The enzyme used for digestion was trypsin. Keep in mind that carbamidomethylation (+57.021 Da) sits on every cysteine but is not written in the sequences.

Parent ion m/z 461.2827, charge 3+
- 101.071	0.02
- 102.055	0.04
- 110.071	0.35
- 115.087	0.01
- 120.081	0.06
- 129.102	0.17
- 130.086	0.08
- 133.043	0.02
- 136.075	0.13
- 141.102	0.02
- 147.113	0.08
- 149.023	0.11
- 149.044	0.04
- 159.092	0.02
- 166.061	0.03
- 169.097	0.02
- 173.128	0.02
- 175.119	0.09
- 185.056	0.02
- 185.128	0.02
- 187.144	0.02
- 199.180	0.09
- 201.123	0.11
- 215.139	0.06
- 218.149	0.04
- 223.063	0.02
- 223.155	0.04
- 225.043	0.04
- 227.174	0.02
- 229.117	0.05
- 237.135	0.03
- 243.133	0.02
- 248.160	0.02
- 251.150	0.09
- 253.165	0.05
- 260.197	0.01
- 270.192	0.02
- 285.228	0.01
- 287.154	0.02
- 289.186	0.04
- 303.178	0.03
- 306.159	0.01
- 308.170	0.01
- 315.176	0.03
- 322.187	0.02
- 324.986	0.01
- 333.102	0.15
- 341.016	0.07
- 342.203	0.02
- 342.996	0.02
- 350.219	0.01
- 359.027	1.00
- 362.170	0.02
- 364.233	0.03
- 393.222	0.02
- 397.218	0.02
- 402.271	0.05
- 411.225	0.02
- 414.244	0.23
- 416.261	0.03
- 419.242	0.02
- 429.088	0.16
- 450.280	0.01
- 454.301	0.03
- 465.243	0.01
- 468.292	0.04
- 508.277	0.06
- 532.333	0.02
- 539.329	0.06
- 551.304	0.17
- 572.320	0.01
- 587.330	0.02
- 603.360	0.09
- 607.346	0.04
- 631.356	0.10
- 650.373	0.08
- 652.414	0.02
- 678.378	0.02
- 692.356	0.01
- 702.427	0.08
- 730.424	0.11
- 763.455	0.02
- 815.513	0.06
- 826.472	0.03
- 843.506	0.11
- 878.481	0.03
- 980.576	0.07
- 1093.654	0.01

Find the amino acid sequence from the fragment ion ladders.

The precursor ion (m/z 461.2827, charge 3+) has a neutral mass of 1380.826 Da.

Series: y; read from: C-terminus; start: water plus a proton (19.018):
y1 147.113: +128.095 = K
y2 218.149: +71.036 = A
y3 289.186: +71.037 = A
y4 402.271: +113.085 = L/I
y5 539.329: +137.058 = H
y6 652.414: +113.085 = L/I
Gap from the last y ion to MH+: 729.42 = a gap that this step does not resolve

b series, N-terminal residue first, counted from a proton (1.007):
b2 270.192: +269.185 = a gap that fits L/I + R (order open)
b4 468.292: +198.100 = a gap that fits P + T (order open)
b5 631.356: +163.064 = Y
b6 730.424: +99.068 = V
b7 843.506: +113.082 = L/I
b9 1093.654: +250.148 = a gap that fits H + L/I (order open)
From the final b ion to the full peptide (MH+, water subtracted): 270.17 = a gap that this step does not resolve

The steps fix <gap 269.185><gap 198.100>YVLHLAAK, where a mass stands for residues that they leave open. L stands for leucine or isoleucine, which have the same mass.

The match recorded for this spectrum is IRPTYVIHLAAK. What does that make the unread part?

IR accounts for the 269.185 gap (calc. 269.185).
PT accounts for the 198.100 gap (calc. 198.100).
Its calculated mass is 1380.824 Da, and the precursor gives 1380.826.

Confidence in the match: confident, 99%
Labelled peaks:
y1 147.113
y2 218.149
y3 289.186
y4 402.271
y5 539.329
y6 652.414
b2 270.192
b4 468.292
b5 631.356
b6 730.424
b7 843.506
b9 1093.654
y1-H2O 129.102
y1-NH3 130.086
y2-NH3 201.123
b2-NH3 253.165
b3-NH3 350.219
b3-H2O^2 175.119
b4-H2O 450.280
a5 603.360
a6 702.427
a7 815.513
internal HLA 322.187
internal PTY 362.170
internal IHL 364.233
internal HLAA 393.222
imm. H 110.071
imm. Y 136.075